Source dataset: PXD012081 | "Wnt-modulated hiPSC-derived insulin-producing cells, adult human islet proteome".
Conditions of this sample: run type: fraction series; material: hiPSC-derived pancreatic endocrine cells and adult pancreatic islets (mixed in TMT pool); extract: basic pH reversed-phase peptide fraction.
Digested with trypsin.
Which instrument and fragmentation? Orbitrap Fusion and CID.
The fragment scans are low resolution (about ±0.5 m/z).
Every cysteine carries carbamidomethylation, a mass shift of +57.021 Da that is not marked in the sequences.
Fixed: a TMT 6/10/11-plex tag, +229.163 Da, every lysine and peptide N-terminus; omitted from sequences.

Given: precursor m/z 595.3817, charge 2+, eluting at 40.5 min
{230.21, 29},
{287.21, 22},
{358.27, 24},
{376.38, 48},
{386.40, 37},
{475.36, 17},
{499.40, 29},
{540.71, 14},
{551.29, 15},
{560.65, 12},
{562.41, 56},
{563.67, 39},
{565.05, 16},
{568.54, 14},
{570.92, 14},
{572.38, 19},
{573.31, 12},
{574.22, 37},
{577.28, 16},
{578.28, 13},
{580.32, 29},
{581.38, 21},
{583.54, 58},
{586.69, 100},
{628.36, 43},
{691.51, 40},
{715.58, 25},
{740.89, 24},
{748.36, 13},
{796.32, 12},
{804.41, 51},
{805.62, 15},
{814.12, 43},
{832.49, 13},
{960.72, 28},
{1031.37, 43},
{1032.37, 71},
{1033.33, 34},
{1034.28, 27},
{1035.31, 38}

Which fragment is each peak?
376.38 y1 +K | 475.36 y2 +V | 562.41 y3 +S | 691.51 y4 +E | 804.41 y5 +L | 287.21 b1 +G | 386.40 b2 +V | 499.40 b3 +L | 628.36 b4 +E | 715.58 b5 +S | 358.27 a2 or y1-H2O | 586.69 precursor-H2O^2

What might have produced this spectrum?
GVLESVK (99%)